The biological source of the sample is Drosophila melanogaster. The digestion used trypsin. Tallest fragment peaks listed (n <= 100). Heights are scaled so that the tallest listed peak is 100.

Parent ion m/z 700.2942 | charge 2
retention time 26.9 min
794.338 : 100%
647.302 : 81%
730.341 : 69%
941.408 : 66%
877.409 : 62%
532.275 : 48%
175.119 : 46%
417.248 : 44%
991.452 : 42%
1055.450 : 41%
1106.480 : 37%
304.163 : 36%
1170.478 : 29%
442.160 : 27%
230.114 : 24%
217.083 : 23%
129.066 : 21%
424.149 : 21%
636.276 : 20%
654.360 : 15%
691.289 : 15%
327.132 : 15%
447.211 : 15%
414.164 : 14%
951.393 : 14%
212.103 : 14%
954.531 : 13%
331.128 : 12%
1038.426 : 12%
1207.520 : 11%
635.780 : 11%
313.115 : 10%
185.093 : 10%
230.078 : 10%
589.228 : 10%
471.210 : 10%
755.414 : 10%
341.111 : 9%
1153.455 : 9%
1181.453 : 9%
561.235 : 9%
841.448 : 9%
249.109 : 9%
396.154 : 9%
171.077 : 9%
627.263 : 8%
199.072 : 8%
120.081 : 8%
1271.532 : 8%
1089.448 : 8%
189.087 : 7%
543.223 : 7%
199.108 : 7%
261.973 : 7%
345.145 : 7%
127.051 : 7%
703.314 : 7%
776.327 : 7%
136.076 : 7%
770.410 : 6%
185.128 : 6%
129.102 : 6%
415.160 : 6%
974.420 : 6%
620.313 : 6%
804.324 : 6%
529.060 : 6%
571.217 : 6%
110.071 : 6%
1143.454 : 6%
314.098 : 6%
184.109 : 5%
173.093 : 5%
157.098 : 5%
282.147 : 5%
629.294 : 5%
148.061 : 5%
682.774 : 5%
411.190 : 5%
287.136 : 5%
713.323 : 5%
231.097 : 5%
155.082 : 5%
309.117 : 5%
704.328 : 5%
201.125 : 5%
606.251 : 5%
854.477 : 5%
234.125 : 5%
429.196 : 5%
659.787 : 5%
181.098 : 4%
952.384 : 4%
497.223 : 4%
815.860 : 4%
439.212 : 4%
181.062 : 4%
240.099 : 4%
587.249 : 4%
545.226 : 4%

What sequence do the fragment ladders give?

The precursor is at m/z 700.2942, its charge is 2+, and its neutral mass is 1398.574 Da.

Reading the y ions from the C-terminus, with water plus a proton (19.018) as the start:
y1 175.119: +156.101 = R
y2 304.163: +129.044 = E
y3 417.248: +113.085 = L/I
y4 532.275: +115.027 = D
y5 647.302: +115.027 = D
y6 794.338: +147.036 = M(+15.99)
y7 941.408: +147.070 = F
y8 1055.450: +114.042 = N
y9 1170.478: +115.028 = D
y10 1271.532: +101.054 = T
From the last y ion to the intact peptide (MH+): 128.05 = a gap, perhaps Q, or A + G

b ions: N-terminus first, starting mass one proton (1.007):
b? 129.066: +128.059 = a gap, perhaps Q, or A + G
b? 230.114: +101.048 = T
b? 345.145: +115.031 = D
b? 606.251: +261.106 = a gap, perhaps F + N

Together the steps give <128.059>TDNFM(+15.99)DDLER, with each open stretch written as its mass. Mass does not tell L from I, so L stands for either.

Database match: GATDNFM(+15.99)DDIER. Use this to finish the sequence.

The gap of 128.059 is GA, calculated 128.059.
The whole peptide comes to 1398.572 Da, against 1398.574 measured.

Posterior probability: 99%
Peak identities:
794.338 → y6
647.302 → y5
730.341 → y6-CH4SO
941.408 → y7
877.409 → y7-CH4SO
532.275 → y4
175.119 → y1
417.248 → y3
991.452 → y8-CH4SO
1055.450 → y8
1106.480 → y9-CH4SO
304.163 → y2
1170.478 → y9
442.160 → b5-NH3
230.114 → b3
217.083 → internal-TD
129.066 → b2
691.289 → parent-H2O++
327.132 → b4-H2O
212.103 → b3-H2O
331.128 → internal-TDN
1038.426 → y8-NH3
1207.520 → y10-CH4SO
313.115 → internal-TDN-H2O
230.078 → internal-DN
589.228 → b6-NH3
471.210 → y7++
1153.455 → y9-NH3
627.263 → y10-H2O++
199.072 → internal-TD-H2O
120.081 → Imm-F
1271.532 → y10
189.087 → internal-TD-CO
345.145 → b4
776.327 → y6-H2O
804.324 → b8-CH4SO
173.093 → internal-AT
629.294 → y5-H2O
287.136 → y2-NH3
155.082 → internal-AT-H2O
606.251 → b6